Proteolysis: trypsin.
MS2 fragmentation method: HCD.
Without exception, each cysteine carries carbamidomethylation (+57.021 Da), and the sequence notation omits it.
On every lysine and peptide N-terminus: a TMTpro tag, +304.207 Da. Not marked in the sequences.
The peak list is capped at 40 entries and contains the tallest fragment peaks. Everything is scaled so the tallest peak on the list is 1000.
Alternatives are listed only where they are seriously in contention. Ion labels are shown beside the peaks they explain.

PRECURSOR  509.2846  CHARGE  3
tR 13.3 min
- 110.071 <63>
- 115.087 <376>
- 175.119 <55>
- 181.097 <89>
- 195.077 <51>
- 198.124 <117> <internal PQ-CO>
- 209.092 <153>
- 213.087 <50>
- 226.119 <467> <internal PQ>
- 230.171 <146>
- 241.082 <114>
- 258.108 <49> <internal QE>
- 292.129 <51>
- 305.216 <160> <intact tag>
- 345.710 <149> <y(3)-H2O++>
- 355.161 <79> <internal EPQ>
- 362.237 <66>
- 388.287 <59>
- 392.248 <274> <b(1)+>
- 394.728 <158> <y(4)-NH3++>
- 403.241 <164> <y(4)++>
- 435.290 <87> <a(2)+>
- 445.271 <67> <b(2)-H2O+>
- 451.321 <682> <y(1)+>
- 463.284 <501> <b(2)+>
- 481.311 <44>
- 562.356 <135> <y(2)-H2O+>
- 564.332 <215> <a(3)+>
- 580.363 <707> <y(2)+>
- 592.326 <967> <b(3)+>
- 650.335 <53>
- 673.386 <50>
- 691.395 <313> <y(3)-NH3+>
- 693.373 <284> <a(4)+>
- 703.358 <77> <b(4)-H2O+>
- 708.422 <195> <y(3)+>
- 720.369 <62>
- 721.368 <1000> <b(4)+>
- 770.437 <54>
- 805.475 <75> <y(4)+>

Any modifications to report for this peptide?
No, none.

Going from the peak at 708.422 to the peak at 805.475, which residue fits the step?
Subtraction gives 97.053, which matches the residue mass of proline (P) (97.053).

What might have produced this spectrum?
* SAEEPQEK (prob. 99%)

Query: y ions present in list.
y1, y2, y3 and y4.

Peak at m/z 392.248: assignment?
The signal at m/z 392.248 corresponds to b(1)+, namely the first residue (S), charge 1+.

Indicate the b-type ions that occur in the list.
b1, b2, b3 and b4.

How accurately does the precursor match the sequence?
The m/z should be 509.2833 in theory, so the error is +2.5 ppm.